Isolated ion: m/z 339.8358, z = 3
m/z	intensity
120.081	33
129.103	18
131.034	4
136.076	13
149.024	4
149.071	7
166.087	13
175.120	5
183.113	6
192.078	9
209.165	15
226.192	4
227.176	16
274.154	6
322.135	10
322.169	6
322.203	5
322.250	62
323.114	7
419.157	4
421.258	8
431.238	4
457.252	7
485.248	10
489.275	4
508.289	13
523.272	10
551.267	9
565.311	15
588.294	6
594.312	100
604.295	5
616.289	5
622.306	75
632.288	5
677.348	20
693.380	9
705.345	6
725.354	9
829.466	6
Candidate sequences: {"MAERGAHVF": "favoured, 75%"}
Measured neutral mass: 1016.486 Da
Peak labels: immonium F = 120.081; y1 = 166.087; a6 = 588.294; b6 = 616.289

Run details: This one is from Homo sapiens. Sample details: material: lung tumor tissue; clinical group: non-small cell lung carcinoma; extract: MHC class I immunoprecipitation (W6/32), eluted peptides. Protease: none. Source instrument: orbitrap.